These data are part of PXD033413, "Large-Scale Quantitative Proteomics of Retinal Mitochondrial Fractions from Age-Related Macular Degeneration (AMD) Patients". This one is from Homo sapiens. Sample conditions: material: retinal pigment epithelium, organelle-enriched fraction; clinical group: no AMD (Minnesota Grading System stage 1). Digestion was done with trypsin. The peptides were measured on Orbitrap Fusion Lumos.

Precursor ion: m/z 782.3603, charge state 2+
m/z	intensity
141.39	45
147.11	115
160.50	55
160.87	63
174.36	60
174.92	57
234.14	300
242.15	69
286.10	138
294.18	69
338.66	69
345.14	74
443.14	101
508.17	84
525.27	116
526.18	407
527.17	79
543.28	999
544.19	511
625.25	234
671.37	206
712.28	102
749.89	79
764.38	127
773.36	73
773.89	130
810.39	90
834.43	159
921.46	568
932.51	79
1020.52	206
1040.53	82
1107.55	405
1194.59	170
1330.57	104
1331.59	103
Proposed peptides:
  (-17.03)-QESDTVSYKPPDSK, 0.99
Modified residues: cyclisation to pyroglutamate on the N-terminus; Theoretical neutral mass: 1562.7100 Da; Explained intensity: 66%; Bond coverage: 8 of 13; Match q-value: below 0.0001; From protein: Testis-expressed protein 2 (TEX2, Q8IWB9); Organism: Homo sapiens
Marked peaks:
141.39	45	n/a
147.11	115	y1
160.50	55	n/a
160.87	63	n/a
174.36	60	n/a
174.92	57	n/a
234.14	300	y2
242.15	69	n/a
286.10	138	n/a
294.18	69	n/a
338.66	69	n/a
345.14	74	n/a
443.14	101	b4
508.17	84	n/a
525.27	116	y5-H2O
526.18	407	b5-H2O
527.17	79	n/a
543.28	999	y5
544.19	511	b5
625.25	234	b6-H2O
671.37	206	y6
712.28	102	b7-H2O
749.89	79	n/a
764.38	127	n/a
773.36	73	parent-H2O++
773.89	130	n/a
810.39	90	n/a
834.43	159	y7
921.46	568	y8
932.51	79	n/a
1020.52	206	y9
1040.53	82	n/a
1107.55	405	n/a
1194.59	170	n/a
1330.57	104	b12
1331.59	103	n/a